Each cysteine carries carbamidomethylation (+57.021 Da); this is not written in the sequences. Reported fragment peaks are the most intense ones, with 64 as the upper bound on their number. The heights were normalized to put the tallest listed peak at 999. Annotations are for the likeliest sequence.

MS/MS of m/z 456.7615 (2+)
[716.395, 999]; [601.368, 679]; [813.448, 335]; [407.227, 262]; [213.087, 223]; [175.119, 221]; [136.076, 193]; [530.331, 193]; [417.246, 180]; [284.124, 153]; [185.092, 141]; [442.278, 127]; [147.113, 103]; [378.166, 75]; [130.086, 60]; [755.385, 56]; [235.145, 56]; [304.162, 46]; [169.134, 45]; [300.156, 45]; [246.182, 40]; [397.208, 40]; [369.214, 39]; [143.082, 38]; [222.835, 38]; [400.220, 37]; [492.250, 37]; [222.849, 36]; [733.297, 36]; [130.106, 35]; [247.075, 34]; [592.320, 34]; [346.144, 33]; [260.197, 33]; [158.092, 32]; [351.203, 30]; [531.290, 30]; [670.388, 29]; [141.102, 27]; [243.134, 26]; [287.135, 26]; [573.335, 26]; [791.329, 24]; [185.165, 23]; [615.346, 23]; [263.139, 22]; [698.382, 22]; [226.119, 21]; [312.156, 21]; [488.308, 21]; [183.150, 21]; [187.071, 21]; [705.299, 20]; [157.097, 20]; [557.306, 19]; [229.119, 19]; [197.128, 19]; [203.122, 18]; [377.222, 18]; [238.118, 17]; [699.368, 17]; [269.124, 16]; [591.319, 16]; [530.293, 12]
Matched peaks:
716.395,y6+
601.368,y5+
813.448,y7+
407.227,y7++
213.087,int PD
175.119,y1+
530.331,y4+
417.246,y3+
284.124,int PDA
185.092,int PD-CO
304.162,y2+
169.134,a2+
300.156,int DAL
397.208,int PDAL
400.220,y3-NH3+
158.092,y1-NH3+
243.134,int LE
287.135,y2-NH3+
698.382,y6-H2O+
312.156,b3+
187.071,int DA
197.128,b2+
699.368,y6-NH3+
Proposed peptide: VPDALLER
Match probability: 99%
PTMs: none
Elemental formula: C40H69N11O13
Calculated mass: 911.5076 Da
Explained intensity: 71%
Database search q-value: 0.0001
Residues whose order the peaks leave open: none

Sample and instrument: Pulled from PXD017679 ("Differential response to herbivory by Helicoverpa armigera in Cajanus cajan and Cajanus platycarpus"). The origin of the sample is Cajanus cajan. Leaf protein extraction, FASP digestion with trypsin, C18 stage-tip cleanup, LC-MS/MS on Q Exactive HF. Sample details: material: leaf. Digestion protease: trypsin. The data come from Q Exactive HF.